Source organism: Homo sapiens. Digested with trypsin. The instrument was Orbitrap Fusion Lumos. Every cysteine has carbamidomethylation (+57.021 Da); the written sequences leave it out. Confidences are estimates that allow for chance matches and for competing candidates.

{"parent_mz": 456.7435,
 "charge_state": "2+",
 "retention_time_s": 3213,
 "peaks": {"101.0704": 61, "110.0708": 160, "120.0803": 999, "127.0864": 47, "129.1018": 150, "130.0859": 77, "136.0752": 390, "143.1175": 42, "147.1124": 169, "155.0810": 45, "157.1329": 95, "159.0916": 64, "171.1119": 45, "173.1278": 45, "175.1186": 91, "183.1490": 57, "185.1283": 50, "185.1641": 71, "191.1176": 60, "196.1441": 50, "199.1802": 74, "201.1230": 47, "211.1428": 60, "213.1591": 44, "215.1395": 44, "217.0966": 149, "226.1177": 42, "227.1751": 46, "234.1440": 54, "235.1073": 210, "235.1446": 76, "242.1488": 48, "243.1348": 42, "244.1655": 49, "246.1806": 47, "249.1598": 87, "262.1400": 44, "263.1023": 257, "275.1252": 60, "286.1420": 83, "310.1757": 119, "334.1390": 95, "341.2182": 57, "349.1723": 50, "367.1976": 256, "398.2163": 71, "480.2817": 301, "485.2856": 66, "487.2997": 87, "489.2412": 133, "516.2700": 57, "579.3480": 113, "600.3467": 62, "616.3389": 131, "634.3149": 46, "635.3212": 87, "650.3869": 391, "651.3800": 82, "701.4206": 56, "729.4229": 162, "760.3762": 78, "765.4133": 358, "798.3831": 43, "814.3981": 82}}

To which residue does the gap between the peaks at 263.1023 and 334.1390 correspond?
The match is alanine (A): gap 71.0367, residue mass 71.0371.

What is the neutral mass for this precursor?
Neutral mass: 911.472 Da; formula: (m/z − 1.00728) × 2.

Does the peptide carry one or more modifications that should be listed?
Modifications to report: none.

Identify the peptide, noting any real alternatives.
FDAVIGYK
How sure: 99%

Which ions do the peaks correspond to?
F immonium at 120.0803; y1-H2O at 129.1018; y1-NH3 at 130.0859; Y immonium at 136.0752; AV-CO internal at 143.1175; y1 at 147.1124; AV internal at 171.1119; VI-CO internal at 185.1641; VI internal at 213.1591; a2 at 235.1073; b2 at 263.1023; DAV internal at 286.1420; y2 at 310.1757; b3 at 334.1390; AVIG internal at 341.2182; y3 at 367.1976; y4 at 480.2817; y5 at 579.3480; y6 at 650.3869; y7 at 765.4133

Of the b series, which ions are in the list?
b2 and b3.

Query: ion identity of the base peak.
m/z 120.0803: F immonium, the immonium ion of phenylalanine.

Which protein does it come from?
Estradiol 17-beta-dehydrogenase 11 (HSD17B11, Q8NBQ5), residues 289 to 296.

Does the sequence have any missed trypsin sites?
None were missed.